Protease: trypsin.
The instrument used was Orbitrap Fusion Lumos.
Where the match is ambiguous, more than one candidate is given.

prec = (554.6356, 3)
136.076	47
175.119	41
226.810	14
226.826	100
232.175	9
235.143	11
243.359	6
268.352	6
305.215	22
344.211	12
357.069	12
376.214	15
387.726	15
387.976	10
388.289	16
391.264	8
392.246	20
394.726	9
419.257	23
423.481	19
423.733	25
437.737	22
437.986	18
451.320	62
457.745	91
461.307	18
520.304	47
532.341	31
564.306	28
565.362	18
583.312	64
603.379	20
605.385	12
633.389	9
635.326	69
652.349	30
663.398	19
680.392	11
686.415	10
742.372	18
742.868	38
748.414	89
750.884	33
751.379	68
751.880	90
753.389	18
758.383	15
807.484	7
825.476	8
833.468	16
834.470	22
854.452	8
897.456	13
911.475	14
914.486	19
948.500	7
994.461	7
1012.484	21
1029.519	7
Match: [+304.2071]-SQLDYVSAYRR [99%]
Theoretical neutral mass: 1660.8858 Da; Intensity explained: 36%; Backbone bonds with an ion: 7 of 10; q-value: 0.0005; Neutral mass: 1660.885 Da
Matched peaks: 457.745: y7++, 748.414: b4, 635.326: y5-NH3, 136.076: Y immonium, 520.304: b2, 175.119: y1, 652.349: y5, 305.215: cleaved tag, 1012.484: y8-NH3, 392.246: b1, 914.486: y7, 376.214: y6++, 911.475: b5, 897.456: y7-NH3, 633.389: b3, 1029.519: y8